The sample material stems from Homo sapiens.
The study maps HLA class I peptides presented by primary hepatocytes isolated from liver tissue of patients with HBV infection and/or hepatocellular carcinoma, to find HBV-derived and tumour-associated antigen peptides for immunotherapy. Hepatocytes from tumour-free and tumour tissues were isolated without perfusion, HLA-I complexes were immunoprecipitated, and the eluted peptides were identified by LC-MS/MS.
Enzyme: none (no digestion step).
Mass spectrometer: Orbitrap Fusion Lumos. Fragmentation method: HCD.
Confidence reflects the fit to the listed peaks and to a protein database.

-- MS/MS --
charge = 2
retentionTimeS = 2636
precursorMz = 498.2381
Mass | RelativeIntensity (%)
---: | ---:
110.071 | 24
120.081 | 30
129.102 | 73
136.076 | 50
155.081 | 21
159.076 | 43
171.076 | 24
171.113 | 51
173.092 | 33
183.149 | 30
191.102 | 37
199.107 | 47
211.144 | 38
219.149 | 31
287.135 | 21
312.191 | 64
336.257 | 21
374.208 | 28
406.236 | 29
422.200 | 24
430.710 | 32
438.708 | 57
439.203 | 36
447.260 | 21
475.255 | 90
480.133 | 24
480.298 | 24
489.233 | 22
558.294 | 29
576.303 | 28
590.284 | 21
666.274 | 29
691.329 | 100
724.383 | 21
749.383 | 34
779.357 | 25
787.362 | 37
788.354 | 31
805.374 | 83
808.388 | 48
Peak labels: y2 191.102; b2 199.107; b3 312.191; b4 475.255; b5 576.303; b6 691.329; b7 805.374; y2-H2O 173.092; y3-H2O 287.135; y6-H2O 666.274; y7-H2O 779.357; b5-H2O 558.294; b7-H2O 787.362; a2 171.113; a4 447.260; precursor-H2O²⁺ 489.233; int(PL-CO) 183.149; int(PL) 211.144; int(PLY) 374.208; int(PLYTD) 590.284; Y immonium 136.076
Interpretation: TPLYTDNTA (prob. 0.99)
Formula: C43H66N10O17
Precursor mass error: +0.9 ppm
Share of listed intensity explained: 58%
Organism: Homo sapiens
Precursor neutral mass: 994.462 Da